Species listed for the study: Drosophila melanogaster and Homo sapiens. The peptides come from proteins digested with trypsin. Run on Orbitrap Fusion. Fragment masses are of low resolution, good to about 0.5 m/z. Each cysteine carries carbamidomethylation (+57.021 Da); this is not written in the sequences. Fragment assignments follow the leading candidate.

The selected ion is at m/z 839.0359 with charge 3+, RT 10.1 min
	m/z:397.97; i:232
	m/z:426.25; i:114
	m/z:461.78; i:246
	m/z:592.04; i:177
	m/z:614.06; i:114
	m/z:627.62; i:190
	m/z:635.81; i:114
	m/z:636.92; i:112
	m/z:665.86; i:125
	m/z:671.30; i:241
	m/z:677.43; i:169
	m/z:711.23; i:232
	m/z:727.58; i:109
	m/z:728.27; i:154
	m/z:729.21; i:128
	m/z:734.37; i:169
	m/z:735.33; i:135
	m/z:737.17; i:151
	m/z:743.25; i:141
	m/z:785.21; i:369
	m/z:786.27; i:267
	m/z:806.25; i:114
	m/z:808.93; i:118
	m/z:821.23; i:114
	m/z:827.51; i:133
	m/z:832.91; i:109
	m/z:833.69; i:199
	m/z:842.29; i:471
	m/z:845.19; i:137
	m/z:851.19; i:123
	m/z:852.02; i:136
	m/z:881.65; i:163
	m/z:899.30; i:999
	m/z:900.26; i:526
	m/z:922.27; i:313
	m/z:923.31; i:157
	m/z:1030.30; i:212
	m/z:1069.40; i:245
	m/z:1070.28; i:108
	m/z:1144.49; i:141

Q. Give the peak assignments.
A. y9+ 671.30, y10+ +G 728.27, y11+ +G 785.21, y12+ +G 842.29, y13+ +G 899.30, y14+ +M 1030.30, y15+ +N 1144.49, b9+ 737.17, b11+ +GG 851.19, b11++ 426.25, b12+ +A 922.27, b12++ 461.78, b13+ +M(ox) 1069.40, b15++ +NS 635.81, b17++ +TN 743.25, b18++ +M 808.93, y10-NH3+ 711.23, b16-H2O++ 677.43, b17-H2O++ 734.37, b4+ or b10++ 397.97, y13+ isotope 900.26, b12+ isotope 923.31, b13+ isotope 1070.28

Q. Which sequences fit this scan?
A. SGPRPGGGAGGAM(ox)NSTNMGGGGGGGGGGGPR
P(correct): 95%